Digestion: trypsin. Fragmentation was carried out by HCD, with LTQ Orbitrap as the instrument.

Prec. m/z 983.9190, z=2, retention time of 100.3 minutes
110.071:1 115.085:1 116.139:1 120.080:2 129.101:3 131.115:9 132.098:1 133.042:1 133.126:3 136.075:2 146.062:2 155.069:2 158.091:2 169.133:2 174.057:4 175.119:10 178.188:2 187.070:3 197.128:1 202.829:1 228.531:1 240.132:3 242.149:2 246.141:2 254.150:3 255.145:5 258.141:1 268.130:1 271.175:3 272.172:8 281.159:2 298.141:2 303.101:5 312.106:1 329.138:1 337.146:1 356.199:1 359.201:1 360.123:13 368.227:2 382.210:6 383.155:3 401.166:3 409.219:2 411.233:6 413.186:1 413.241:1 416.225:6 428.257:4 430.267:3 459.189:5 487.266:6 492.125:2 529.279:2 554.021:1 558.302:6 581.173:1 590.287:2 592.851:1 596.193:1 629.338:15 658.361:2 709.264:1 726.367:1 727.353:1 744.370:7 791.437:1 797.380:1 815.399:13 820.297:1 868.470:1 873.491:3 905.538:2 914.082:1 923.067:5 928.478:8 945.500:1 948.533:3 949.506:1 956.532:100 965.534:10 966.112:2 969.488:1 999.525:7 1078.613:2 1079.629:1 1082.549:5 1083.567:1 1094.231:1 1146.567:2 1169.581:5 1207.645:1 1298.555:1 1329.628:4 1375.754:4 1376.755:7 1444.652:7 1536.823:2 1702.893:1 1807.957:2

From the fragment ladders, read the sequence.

Taking the precursor at m/z 983.9190 with its charge of 2+, we get a neutral mass of 1965.823 Da.

y-ion ladder, read starting at the C-terminus, from H2O plus a proton (19.018):
y1 175.119: +156.101 = R
y2 272.172: +97.053 = P
y3 359.201: +87.029 = S
y4 416.225: +57.024 = G
y5 487.266: +71.041 = A
y6 558.302: +71.036 = A
y7 629.338: +71.036 = A
y8 744.370: +115.032 = D
y9 815.399: +71.029 = A
y10 928.478: +113.079 = L/I
y11 999.525: +71.047 = A
y12 1146.567: +147.042 = M(+15.99)
Spacing between the final y ion and MH+: 820.26 = a gap (residues unknown)

b ladder from the N-terminus, baseline proton = 1.007:
b1 174.057: +173.050 = M with the terminal +42.01
b2 303.101: +129.044 = E
b3 360.123: +57.022 = G
b4 459.189: +99.066 = V

b 459.189 plus y 1146.567 differs from the neutral mass plus two protons by 362.08 = a gap (residues unknown)

That gives [Acetyl]-MEGV<gap 362.08>M[Oxidation]ALADAAAGSPR; these steps do not settle the rest. Each L may be isoleucine.

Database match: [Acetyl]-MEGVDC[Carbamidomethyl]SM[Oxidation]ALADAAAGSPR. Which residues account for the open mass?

The gap of 362.08 is DC[Carbamidomethyl]S, calculated 362.090.
The peptide's calculated mass is 1965.823 Da.

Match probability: 99%
Peak assignments: y1 = 175.119, y2 = 272.172, y3 = 359.201, y4 = 416.225, y5 = 487.266, y6 = 558.302, y7 = 629.338, y8 = 744.370, y9 = 815.399, y10 = 928.478, y11 = 999.525, y12 = 1146.567, b1 = 174.057, b2 = 303.101, b3 = 360.123, b4 = 459.189, y1-NH3 = 158.091, y2-NH3 = 255.145, y9-H2O = 797.380, y14-CH4SO = 1329.628, y15-CH4SO = 1444.652, a1 = 146.062, int. EGVD = 401.166, Imm-C(cam) = 133.042